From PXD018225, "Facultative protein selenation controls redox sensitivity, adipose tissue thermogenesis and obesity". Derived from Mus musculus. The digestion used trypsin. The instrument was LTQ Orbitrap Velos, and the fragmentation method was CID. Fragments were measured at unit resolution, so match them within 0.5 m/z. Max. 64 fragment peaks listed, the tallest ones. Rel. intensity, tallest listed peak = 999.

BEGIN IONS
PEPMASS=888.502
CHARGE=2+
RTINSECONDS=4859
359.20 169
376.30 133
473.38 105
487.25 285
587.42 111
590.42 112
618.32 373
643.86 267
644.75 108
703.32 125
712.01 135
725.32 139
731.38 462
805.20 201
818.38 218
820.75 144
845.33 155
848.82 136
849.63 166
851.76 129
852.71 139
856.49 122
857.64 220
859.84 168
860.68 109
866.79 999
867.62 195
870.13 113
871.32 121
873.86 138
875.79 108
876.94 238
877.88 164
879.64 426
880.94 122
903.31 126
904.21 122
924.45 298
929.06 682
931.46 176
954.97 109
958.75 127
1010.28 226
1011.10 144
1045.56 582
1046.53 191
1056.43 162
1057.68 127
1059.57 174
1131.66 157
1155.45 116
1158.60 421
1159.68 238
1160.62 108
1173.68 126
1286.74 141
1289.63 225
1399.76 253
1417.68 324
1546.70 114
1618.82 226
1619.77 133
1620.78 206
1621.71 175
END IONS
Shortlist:
  (tmt)-EQMISLQNLLTTR (firm)
Monoisotopic mass: 1774.9814 Da
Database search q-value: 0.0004
Organism: Mus musculus
Fragment assignments: b1 at 359.20; b2 at 487.25; a3 at 590.42; b3 at 618.32; a4 at 703.32; b4 at 731.38; b5 at 818.38; y7 at 845.33; p-H2O^2 at 879.64; b6 at 931.46; y9 at 1045.56; y9 isotope at 1046.53; b7 at 1059.57; y10 at 1158.60; y10 isotope at 1159.68; b8 at 1173.68; b9 at 1286.74; y11 at 1289.63; b10 at 1399.76; y12 at 1417.68